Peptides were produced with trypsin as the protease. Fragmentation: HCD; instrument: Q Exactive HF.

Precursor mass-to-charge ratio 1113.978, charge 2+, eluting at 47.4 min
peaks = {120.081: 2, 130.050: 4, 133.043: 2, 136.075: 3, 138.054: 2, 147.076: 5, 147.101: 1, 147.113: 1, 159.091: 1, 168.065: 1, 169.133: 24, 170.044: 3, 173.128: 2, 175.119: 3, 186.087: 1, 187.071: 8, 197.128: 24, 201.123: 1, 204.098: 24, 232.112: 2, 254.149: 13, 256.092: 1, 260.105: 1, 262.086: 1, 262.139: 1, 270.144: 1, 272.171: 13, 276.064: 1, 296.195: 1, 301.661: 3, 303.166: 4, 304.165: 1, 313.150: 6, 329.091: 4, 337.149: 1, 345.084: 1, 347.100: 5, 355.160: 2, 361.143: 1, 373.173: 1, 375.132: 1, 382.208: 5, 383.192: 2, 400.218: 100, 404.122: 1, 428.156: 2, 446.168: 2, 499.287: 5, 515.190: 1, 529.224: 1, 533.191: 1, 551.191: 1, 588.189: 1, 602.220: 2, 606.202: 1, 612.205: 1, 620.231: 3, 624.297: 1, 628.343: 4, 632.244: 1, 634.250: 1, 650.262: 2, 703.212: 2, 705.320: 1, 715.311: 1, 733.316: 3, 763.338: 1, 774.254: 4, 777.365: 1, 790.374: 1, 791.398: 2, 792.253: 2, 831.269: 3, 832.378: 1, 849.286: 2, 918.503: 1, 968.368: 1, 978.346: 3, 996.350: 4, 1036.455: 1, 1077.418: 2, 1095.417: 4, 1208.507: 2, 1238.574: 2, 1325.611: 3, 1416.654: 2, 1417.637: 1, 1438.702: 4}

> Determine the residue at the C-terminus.
Glutamine, Q.

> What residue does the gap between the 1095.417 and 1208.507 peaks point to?
Gap of 113.090 observed, consistent with residue mass 113.084 for leucine or isoleucine (L/I).

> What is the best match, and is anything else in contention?
EGC(cam)VC(cam)DAGFVLSGDTC(cam)VPVGQ, probability 0.99

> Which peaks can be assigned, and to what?
mz,ion
400.218,y4
204.098,y2
169.133,VP-CO internal
197.128,VP internal
254.149,PVG internal
187.071,b2
347.100,b3
147.076,y1
499.287,y5
382.208,y4-H2O
303.166,y3
1095.417,b10
996.350,b9
329.091,b3-H2O
774.254,b7-H2O
130.050,y1-NH3
978.346,b9-H2O
831.269,b8-H2O
383.192,y4-NH3
133.043,Imm-C(cam)
1208.507,b11
446.168,b4
703.212,b6-H2O
120.081,Imm-F
428.156,b4-H2O
849.286,b8
232.112,C(cam)V-CO internal
792.253,b7
173.128,LS-CO internal
1077.418,b10-H2O
404.122,C(cam)DAG internal
260.105,C(cam)V internal
588.189,b5-H2O
304.165,GFV internal
186.087,y2-H2O
606.202,b5
201.123,LS internal
296.195,VPV internal
373.173,LSGD internal
276.064,C(cam)D internal
262.086,TC(cam) internal
375.132,VC(cam)D internal

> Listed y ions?
y1, y2, y3, y4 and y5.

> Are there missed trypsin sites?
Zero missed sites.

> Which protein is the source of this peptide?
Mucin-2 (Fcgbp, E9Q9C6), residues 1949 to 1969 (shared; other genes: 1).